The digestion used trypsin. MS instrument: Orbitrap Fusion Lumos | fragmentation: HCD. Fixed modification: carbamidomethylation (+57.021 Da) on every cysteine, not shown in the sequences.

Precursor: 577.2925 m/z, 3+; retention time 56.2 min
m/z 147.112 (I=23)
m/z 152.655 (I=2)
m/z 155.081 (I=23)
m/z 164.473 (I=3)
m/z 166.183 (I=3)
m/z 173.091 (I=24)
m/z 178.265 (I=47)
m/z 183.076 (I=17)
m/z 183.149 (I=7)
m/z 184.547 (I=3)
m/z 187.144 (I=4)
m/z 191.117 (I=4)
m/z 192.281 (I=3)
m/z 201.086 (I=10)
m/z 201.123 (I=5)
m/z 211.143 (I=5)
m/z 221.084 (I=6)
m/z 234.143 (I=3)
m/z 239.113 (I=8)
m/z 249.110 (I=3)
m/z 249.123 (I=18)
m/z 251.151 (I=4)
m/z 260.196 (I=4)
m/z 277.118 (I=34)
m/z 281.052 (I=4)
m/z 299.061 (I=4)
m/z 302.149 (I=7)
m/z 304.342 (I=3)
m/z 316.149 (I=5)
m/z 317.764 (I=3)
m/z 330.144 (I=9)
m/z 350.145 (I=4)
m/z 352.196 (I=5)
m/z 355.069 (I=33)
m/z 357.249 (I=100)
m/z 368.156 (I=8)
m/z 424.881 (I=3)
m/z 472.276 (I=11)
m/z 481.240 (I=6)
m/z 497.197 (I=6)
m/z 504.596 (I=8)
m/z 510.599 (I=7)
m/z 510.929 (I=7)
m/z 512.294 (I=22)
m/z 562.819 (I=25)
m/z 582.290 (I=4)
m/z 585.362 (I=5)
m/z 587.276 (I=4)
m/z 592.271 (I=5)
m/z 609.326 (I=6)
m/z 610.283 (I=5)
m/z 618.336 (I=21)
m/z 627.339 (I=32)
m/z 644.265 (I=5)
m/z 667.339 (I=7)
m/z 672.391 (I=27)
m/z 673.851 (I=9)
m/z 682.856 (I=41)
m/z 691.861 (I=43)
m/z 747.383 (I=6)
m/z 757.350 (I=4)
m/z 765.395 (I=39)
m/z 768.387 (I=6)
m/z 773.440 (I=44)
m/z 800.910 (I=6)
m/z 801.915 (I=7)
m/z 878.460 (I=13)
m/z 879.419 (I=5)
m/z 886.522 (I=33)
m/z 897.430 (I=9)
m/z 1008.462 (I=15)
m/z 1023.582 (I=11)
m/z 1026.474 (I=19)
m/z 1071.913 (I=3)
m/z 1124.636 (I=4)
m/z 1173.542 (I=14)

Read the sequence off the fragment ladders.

The neutral mass is 1728.856 Da for the 3+ precursor at m/z 577.2925.

From the C-terminus, the y series, with water plus one proton (19.018) as its origin:
y1 147.112: +128.094 = K
y2 260.196: +113.084 = L/I
y3 357.249: +97.053 = P
y4 472.276: +115.027 = D
y5 585.362: +113.086 = L/I
y6 672.391: +87.029 = S
y7 773.440: +101.049 = T
y8 886.522: +113.082 = L/I
y9 1023.582: +137.060 = H
y10 1124.636: +101.054 = T
Step from the final y ion to the whole peptide (MH+): 605.23 = an unassigned stretch

Reading, N- to C-terminus: (605.23 Da)THLTSLDPLK (unresolved stretches are given as masses). Each L may be isoleucine.

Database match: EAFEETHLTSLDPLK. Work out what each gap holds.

- EAFEE: calculated 605.233, observed 605.23
Total: 1728.857 Da calculated, 1728.856 Da from the precursor.

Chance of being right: 99%
Assigned peaks:
- y1+, 147.112
- a2+, 173.091
- b2-H2O+, 183.076
- PL-CO internal, 183.149
- b2+, 201.086
- SL internal, 201.123
- PL internal, 211.143
- TH internal, 239.113
- FE-CO internal, 249.123
- HL internal, 251.151
- y2+, 260.196
- FE internal, 277.118
- SLD internal, 316.149
- b3-H2O+, 330.144
- ETH-H2O internal, 350.145
- THL internal, 352.196
- y3+, 357.249
- ETH internal, 368.156
- y4+, 472.276
- ETHL internal, 481.240
- EETH internal, 497.197
- y13+++, 510.599
- y13+++ M+1, 510.929
- y9++, 512.294
- y10++, 562.819
- y5+, 585.362
- y11-H2O++, 618.336
- y11++, 627.339
- y6+, 672.391
- y12-H2O++, 682.856
- y12++, 691.861
- y13++, 765.395
- y7+, 773.440
- y14++, 800.910
- y8+, 886.522
- y9+, 1023.582
- y10+, 1124.636